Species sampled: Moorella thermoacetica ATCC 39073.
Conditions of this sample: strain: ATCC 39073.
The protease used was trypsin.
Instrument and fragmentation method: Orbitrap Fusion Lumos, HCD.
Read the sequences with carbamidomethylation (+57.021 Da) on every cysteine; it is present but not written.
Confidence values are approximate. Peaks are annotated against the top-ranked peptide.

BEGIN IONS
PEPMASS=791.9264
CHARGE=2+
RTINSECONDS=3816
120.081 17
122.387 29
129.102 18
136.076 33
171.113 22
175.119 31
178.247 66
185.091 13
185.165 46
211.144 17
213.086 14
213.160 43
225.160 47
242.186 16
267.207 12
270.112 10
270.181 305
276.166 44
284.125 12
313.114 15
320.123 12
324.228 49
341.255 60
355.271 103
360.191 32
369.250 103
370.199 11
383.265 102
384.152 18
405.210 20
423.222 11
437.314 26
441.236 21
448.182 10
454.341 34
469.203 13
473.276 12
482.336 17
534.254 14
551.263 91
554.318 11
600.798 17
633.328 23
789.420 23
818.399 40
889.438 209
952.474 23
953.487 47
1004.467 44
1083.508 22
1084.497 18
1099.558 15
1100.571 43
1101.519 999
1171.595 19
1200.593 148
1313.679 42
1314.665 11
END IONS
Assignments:
- y1, 175.119
- y2, 276.166
- y3, 405.210
- y4, 534.254
- y5, 633.328
- y7, 818.399
- y8, 889.438
- y9, 1004.467
- y10, 1101.519
- y10(2+), 551.263
- y11, 1200.593
- y11(2+), 600.798
- y12, 1313.679
- b2, 171.113
- b3, 270.181
- b4, 383.265
- b5, 482.336
- y10-18, 1083.508
- y10-17, 1084.497
- a3, 242.186
- a4, 355.271
- a5, 454.341
- internal PD-28, 185.091
- internal VI-28, 185.165
- internal PD, 213.086
- internal VI, 213.160
- internal PDA, 284.125
- internal GVIV, 369.250
- internal PDAGQ, 469.203
Potential peptides:
* LGVIVPDAGQVEETR - 99%
Theoretical neutral mass: 1581.8362 Da; Mass error: +1.3 ppm; Intensity explained: 78%; Bonds covered: 12 of 14; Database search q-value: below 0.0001; Measured neutral mass: 1581.838 Da